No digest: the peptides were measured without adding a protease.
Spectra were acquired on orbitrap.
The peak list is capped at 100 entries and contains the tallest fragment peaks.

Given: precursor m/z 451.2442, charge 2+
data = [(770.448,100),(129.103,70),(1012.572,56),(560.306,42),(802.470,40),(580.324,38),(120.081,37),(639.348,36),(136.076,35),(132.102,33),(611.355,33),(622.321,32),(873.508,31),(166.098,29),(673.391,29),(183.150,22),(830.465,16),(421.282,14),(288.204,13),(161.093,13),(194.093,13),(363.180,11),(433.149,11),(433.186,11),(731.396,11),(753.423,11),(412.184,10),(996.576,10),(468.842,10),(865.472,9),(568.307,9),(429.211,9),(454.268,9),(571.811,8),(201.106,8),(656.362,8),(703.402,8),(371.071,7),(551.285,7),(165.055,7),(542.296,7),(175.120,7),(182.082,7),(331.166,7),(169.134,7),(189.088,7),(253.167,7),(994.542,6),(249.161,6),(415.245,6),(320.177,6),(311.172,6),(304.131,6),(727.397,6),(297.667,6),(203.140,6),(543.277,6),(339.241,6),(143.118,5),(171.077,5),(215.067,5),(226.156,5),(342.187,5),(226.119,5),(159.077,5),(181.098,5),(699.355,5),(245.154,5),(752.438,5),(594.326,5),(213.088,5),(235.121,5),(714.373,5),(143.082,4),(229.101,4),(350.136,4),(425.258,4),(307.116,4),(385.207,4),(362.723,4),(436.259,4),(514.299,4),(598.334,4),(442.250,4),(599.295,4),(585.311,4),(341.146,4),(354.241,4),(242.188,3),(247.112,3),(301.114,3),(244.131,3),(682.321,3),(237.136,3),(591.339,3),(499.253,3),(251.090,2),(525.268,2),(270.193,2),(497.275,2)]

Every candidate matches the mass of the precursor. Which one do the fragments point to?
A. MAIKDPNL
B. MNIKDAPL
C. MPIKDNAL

Answer: C

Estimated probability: 99%
Labelled peaks:
132.102: y1
203.140: y2
560.306: y5
673.391: y6
770.448: y7
229.101: b2
342.187: b3
585.311: b5
699.355: b6
542.296: y5-H2O
543.277: y5-NH3
656.362: y6-NH3
752.438: y7-H2O
753.423: y7-NH3
682.321: b6-NH3
201.106: a2
301.114: DNA internal
339.241: PIK internal
429.211: KDNA internal
454.268: PIKD internal
639.348: PIKDNA internal